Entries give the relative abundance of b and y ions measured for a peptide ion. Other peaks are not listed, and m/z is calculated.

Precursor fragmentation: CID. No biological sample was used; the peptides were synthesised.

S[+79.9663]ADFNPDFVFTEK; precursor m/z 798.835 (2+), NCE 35
{982.488, 100} (y8)
{1096.531, 28} (y9)
{524.271, 21} (y4)
{615.181, 20} (b5)
{354.070, 10} (b3)
{623.340, 10} (y5)
{1243.599, 10} (y10)
{377.203, 8} (y3)
{770.408, 8} (y6)
{501.138, 6} (b4)
{622.303, 6} (y10²⁺)
{1073.398, 4} (b9)
{239.043, 3} (b2)
{679.817, 3} (y11²⁺)
{974.329, 3} (b8)
{885.435, 2} (y7)
{1220.466, 2} (b10)
{548.769, 1} (y9²⁺)

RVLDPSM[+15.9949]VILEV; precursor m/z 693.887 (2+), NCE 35
{635.347, 100} (b11²⁺)
{570.826, 26} (b10²⁺)
{1027.560, 17} (b9)
{514.284, 16} (b9²⁺)
{1140.645, 15} (b10)
{484.288, 6} (b4)
{914.476, 6} (b8)
{360.213, 5} (y3)
{903.486, 4} (y8)
{247.129, 3} (y2)
{457.742, 3} (b8²⁺)
{369.261, 2} (b3)
{572.365, 2} (y5)
{815.408, 2} (b7)
{473.297, 1} (y4)
{581.341, 1} (b5)
{1018.513, 1} (y9)

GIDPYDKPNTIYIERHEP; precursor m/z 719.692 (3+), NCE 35
{936.468, 100} (y15²⁺)
{748.896, 48} (y12²⁺)
{887.942, 35} (y14²⁺)
{993.981, 35} (y16²⁺)
{1021.503, 35} (b17²⁺)
{943.463, 28} (y7)
{956.981, 28} (b16²⁺)
{661.283, 22} (b6)
{684.849, 17} (y11²⁺)
{667.316, 15} (y5)
{689.338, 13} (b12²⁺)
{780.400, 11} (y6)
{806.410, 11} (y13²⁺)
{472.235, 9} (y7²⁺)
{538.273, 7} (y4)
{286.140, 6} (b3)
{383.193, 6} (b4)
{551.264, 6} (b10²⁺)
{579.301, 6} (y9²⁺)
{1101.521, 6} (b10)
{269.640, 4} (y4²⁺)
{382.172, 4} (y3)
{528.777, 4} (y8²⁺)
{546.256, 4} (b5)
{607.806, 4} (b11²⁺)
{636.323, 4} (y10²⁺)
{745.880, 4} (b13²⁺)
{886.430, 4} (b8)
{1214.605, 4} (b11)
{789.378, 2} (b7)
{1000.473, 2} (b9)

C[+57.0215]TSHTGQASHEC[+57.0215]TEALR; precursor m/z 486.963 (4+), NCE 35
{561.922, 100} (y15³⁺)
{679.810, 76} (y12²⁺)
{359.240, 67} (y3)
{587.224, 67} (b5)
{589.330, 62} (y5)
{590.911, 52} (b16³⁺)
{595.604, 48} (y16³⁺)
{678.756, 43} (b12²⁺)
{730.333, 33} (y13²⁺)
{439.705, 29} (y7²⁺)
{534.220, 24} (b10²⁺)
{551.751, 24} (y9²⁺)
{749.361, 24} (y6)
{288.203, 19} (y2)
{294.116, 19} (b5²⁺)
{399.496, 19} (b11³⁺)
{452.840, 19} (b12³⁺)
{465.690, 19} (b9²⁺)
{651.299, 19} (y11²⁺)
{175.119, 14} (y1)
{508.235, 14} (y8²⁺)
{644.246, 14} (b6)
{262.086, 10} (b2)
{322.626, 10} (b6²⁺)
{356.482, 10} (b10³⁺)
{386.656, 10} (b7²⁺)
{422.174, 10} (b8²⁺)
{529.537, 10} (b14³⁺)
{532.911, 10} (y14³⁺)
{244.645, 5} (y4²⁺)
{434.535, 5} (y11³⁺)
{729.280, 5} (b13²⁺)
{829.320, 5} (b15²⁺)
{878.404, 5} (y7)

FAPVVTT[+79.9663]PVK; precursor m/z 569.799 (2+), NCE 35
{460.746, 100} (y8²⁺)
{920.485, 6} (y8)
{412.220, 5} (y7²⁺)
{514.302, 2} (b5)
{625.296, 2} (y5)
{724.364, 2} (y6)
{219.113, 1} (b2)

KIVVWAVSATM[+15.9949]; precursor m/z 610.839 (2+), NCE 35
{796.508, 100} (b7)
{425.170, 50} (y4)
{626.402, 35} (b5)
{781.355, 34} (y7)
{595.276, 29} (y6)
{440.323, 22} (b4)
{313.705, 18} (b5²⁺)
{1055.625, 18} (b10)
{697.440, 17} (b6)
{267.101, 16} (y2)
{524.238, 15} (y5)
{954.577, 13} (b9)
{880.423, 12} (y8)
{883.540, 10} (b8)
{341.255, 8} (b3)
{528.316, 7} (b10²⁺)
{338.138, 4} (y3)
{477.792, 3} (b9²⁺)
{979.492, 2} (y9)
{242.186, 1} (b2)

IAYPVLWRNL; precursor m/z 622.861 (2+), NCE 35
{530.801, 100} (y8²⁺)
{897.531, 78} (y7)
{449.269, 29} (y7²⁺)
{588.325, 25} (y4)
{557.314, 16} (b9²⁺)
{348.192, 12} (b3)
{657.397, 12} (b6)
{544.313, 11} (b5)
{402.246, 10} (y3)
{701.409, 10} (y5)
{999.577, 9} (b8)
{1060.594, 9} (y8)
{843.476, 8} (b7)
{566.319, 4} (y9²⁺)
{800.478, 4} (y6)
{246.145, 3} (y2)
{185.128, 2} (b2)
{500.292, 2} (b8²⁺)
{1131.631, 2} (y9)
{400.742, 1} (y6²⁺)
{445.245, 1} (b4)

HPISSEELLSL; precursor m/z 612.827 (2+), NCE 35
{547.280, 100} (b10²⁺)
{503.764, 43} (b9²⁺)
{1006.520, 41} (b9)
{219.134, 16} (y2)
{893.436, 13} (b8)
{447.222, 8} (b8²⁺)
{1093.552, 4} (b10)
{332.218, 3} (y3)
{574.345, 3} (y5)
{780.352, 3} (b7)
{326.158, 2} (b6²⁺)
{445.302, 2} (y4)
{390.680, 1} (b7²⁺)
{522.267, 1} (b5)
{651.310, 1} (b6)

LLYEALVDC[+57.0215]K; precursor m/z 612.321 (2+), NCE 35
{997.466, 100} (y8)
{422.170, 52} (y3)
{802.471, 38} (b7)
{521.239, 37} (y4)
{499.237, 32} (y8²⁺)
{705.360, 31} (y6)
{703.403, 28} (b6)
{834.403, 27} (y7)
{634.323, 26} (y5)
{307.143, 20} (y2)
{227.175, 16} (b2)
{590.318, 16} (b5)
{519.281, 12} (b4)
{917.498, 12} (b8)
{390.239, 7} (b3)
{1077.529, 4} (b9)
{1110.550, 3} (y9)
{555.779, 2} (y9²⁺)

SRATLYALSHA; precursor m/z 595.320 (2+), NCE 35
{963.526, 100} (b9)
{876.494, 91} (b8)
{550.796, 44} (b10²⁺)
{763.410, 32} (b7)
{227.114, 28} (y2)
{946.499, 28} (y9)
{551.804, 25} (y10²⁺)
{314.146, 22} (y3)
{661.330, 22} (y6)
{692.373, 18} (b6)
{529.309, 14} (b5)
{498.267, 11} (y5)
{427.230, 10} (y4)
{482.267, 6} (b9²⁺)
{774.414, 4} (y7)
{315.178, 3} (b3)
{416.225, 3} (b4)
{438.751, 3} (b8²⁺)
{875.462, 3} (y8)
{244.140, 2} (b2)
{382.208, 2} (b7²⁺)
{473.753, 1} (y9²⁺)

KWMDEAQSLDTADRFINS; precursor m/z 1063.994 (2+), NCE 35
{1011.473, 100} (b17²⁺)
{923.458, 90} (y8)
{954.451, 78} (b16²⁺)
{1204.530, 63} (b10)
{1238.601, 60} (y11)
{636.346, 53} (y5)
{1566.740, 53} (y14)
{1038.485, 44} (y9)
{1437.697, 36} (y13)
{1491.642, 33} (b13)
{561.249, 32} (b4)
{889.387, 30} (b7)
{897.909, 22} (b15²⁺)
{999.947, 22} (y17²⁺)
{1151.569, 22} (y10)
{1366.660, 20} (y12)
{1812.807, 20} (y16)
{1681.766, 19} (y15)
{751.373, 16} (y6)
{822.410, 16} (y7)
{761.329, 15} (b6)
{1089.503, 15} (b9)
{824.375, 12} (b14²⁺)
{976.419, 11} (b8)
{906.907, 10} (y16²⁺)
{690.292, 9} (b5)
{1376.615, 9} (b12)
{619.804, 6} (y11²⁺)
{1305.578, 6} (b11)
{446.222, 5} (b3)
{1998.886, 5} (y17)
{1647.743, 4} (b14)
{602.769, 3} (b10²⁺)
{783.873, 3} (y14²⁺)
{315.182, 2} (b2)
{576.288, 2} (y10²⁺)
{653.293, 2} (b11²⁺)
{683.833, 2} (y12²⁺)
{688.811, 2} (b12²⁺)
{746.325, 2} (b13²⁺)
{841.387, 2} (y15²⁺)
{1794.812, 2} (b15)
{480.245, 1} (y4)
{545.255, 1} (b9²⁺)
{1907.896, 1} (b16)

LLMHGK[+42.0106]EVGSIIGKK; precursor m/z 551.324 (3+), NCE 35
{713.398, 100} (y13²⁺)
{702.451, 41} (y7)
{465.785, 39} (y9²⁺)
{647.878, 38} (y12²⁺)
{475.760, 24} (b8²⁺)
{445.313, 22} (y4)
{851.444, 21} (b7)
{401.263, 19} (y8²⁺)
{769.940, 17} (y14²⁺)
{645.429, 12} (y6)
{579.348, 10} (y11²⁺)
{426.226, 9} (b7²⁺)
{801.519, 9} (y8)
{227.175, 8} (b2)
{495.275, 8} (b4)
{332.229, 7} (y3)
{950.513, 6} (b8)
{504.271, 5} (b9²⁺)
{558.397, 5} (y5)
{351.729, 4} (y7²⁺)
{660.871, 4} (b12²⁺)
{722.402, 4} (b6)
{930.562, 4} (y9)
{753.429, 3} (b14²⁺)
{1094.566, 3} (b10)
{276.652, 2} (b5²⁺)
{279.702, 2} (y5²⁺)
{323.218, 2} (y6²⁺)
{358.216, 2} (b3)
{361.705, 2} (b6²⁺)
{604.329, 2} (b11²⁺)
{689.382, 2} (b13²⁺)
{1007.534, 2} (b9)
{1157.689, 1} (y11)
{1207.650, 1} (b11)